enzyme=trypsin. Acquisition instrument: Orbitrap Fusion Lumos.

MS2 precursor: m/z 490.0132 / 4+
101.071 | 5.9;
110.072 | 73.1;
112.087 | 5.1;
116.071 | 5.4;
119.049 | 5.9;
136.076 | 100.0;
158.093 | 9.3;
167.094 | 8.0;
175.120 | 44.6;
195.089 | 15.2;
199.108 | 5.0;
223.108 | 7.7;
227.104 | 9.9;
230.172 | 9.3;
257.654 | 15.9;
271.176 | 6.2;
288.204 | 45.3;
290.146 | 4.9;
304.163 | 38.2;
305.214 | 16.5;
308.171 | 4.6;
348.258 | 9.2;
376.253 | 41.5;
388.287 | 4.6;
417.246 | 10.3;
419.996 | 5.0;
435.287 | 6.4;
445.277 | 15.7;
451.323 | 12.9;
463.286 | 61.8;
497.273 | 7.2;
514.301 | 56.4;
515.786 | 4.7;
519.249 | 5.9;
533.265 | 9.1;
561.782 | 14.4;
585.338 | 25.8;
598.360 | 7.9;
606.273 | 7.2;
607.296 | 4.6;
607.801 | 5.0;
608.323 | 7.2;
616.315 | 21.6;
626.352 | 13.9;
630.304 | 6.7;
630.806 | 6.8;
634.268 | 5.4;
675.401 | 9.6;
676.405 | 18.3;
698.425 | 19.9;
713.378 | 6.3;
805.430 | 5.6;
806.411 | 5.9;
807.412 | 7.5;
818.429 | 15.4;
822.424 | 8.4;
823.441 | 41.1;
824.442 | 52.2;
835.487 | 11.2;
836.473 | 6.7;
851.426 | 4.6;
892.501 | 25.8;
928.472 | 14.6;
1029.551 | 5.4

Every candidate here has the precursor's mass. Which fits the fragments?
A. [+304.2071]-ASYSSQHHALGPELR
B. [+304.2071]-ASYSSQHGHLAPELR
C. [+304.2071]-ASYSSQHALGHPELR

[+304.2071]-ASYSSQHGHLAPELR, option B. b and y ions with a match: 13 for A, 18 for B and 13 for C.

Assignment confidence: 0.99
Fragment matches: 136.076 -> imm(Y), 110.072 -> imm(H), 463.286 -> b2, 514.301 -> y4, 288.204 -> y2, 175.120 -> y1, 376.253 -> b1, 585.338 -> y5, 892.501 -> y8, 698.425 -> y6, 305.214 -> whole tag, 257.654 -> y4++, 445.277 -> b2-H2O, 195.089 -> int HG, 928.472 -> b6, 561.782 -> b8++, 626.352 -> b3, 835.487 -> y7, 417.246 -> y3, 227.104 -> int PE, 158.093 -> y1-NH3, 348.258 -> a1, 533.265 -> b7++, 167.094 -> int HG-CO, 598.360 -> a3, 497.273 -> y4-NH3, 630.806 -> b9++ M+1, 630.304 -> b9++, 435.287 -> a2, 713.378 -> b4, 271.176 -> y2-NH3, 101.071 -> imm(Q), 1029.551 -> y9, 112.087 -> imm(R-NH3), 199.108 -> int PE-CO, 308.171 -> int GHL